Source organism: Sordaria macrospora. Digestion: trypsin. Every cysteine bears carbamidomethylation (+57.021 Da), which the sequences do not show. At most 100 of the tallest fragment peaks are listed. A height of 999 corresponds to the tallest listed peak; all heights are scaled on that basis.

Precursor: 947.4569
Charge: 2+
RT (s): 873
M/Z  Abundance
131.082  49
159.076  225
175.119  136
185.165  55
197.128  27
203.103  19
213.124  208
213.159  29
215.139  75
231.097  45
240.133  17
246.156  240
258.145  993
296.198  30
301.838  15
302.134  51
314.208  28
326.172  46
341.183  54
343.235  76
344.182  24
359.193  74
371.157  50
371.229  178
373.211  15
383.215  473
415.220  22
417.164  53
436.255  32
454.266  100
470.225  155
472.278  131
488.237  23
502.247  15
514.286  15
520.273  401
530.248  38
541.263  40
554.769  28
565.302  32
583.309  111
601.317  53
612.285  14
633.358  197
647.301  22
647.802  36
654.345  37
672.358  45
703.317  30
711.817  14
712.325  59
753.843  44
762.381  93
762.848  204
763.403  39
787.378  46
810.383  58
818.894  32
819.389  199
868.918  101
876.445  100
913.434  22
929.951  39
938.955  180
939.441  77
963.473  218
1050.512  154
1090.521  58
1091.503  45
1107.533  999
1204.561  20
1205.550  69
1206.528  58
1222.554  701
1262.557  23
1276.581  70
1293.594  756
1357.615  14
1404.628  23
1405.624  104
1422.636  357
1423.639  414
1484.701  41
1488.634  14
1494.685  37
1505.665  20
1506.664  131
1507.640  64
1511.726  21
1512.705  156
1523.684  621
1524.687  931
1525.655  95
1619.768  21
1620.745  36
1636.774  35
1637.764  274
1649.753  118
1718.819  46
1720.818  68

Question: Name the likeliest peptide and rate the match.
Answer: SAVITEADGSSNELHHAR
Match confidence: 0.99

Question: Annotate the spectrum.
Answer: 175.119 y1+ +R, 246.156 y2+ +A, 383.215 y3+ +H, 520.273 y4+ +H, 633.358 y5+ +L, 876.445 y7+ +NE, 963.473 y8+ +S, 1050.512 y9+ +S, 1107.533 y10+ +G, 1222.554 y11+ +D, 1293.594 y12+ +A, 647.301 y12++, 1422.636 y13+ +E, 711.817 y13++, 1523.684 y14+ +T, 1636.774 y15+ +I, 818.894 y15++, 159.076 b2+ +SA, 258.145 b3+ +V, 371.229 b4+ +I, 472.278 b5+ +T, 601.317 b6+ +E, 672.358 b7+ +A, 787.378 b8+ +D, 1204.561 y11-H2O+, 1276.581 y12-NH3+, 1404.628 y13-H2O+, 1405.624 y13-NH3+, 703.317 y13-NH3++, 1505.665 y14-H2O+, 1506.664 y14-NH3+, 753.843 y14-NH3++, 810.383 y15-NH3++, 1718.819 y16-NH3+, 240.133 b3-H2O+, 454.266 b5-H2O+, 583.309 b6-H2O+, 654.345 b7-H2O+, 913.434 b10-H2O+, 1357.615 b14-NH3+, 1494.685 b15-NH3+, 131.082 a2+, 343.235 a4+, 938.955 p-NH3++, 185.165 internal VI-CO, 197.128 internal IT-H2O, 203.103 internal TE-CO, 213.159 internal VI, 215.139 internal IT, 231.097 internal TE, 296.198 internal VIT-H2O, 302.134 internal TEA, 314.208 internal VIT, 326.172 internal ITE-H2O, 344.182 internal ITE, 415.220 internal ITEA, 417.164 internal TEAD, 1423.639 y13+ iso1, 1524.687 y14+ iso1

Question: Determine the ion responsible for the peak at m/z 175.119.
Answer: The ion y1+ accounts for m/z 175.119: the last residue (R), charge 1+.

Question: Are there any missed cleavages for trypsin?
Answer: There are none.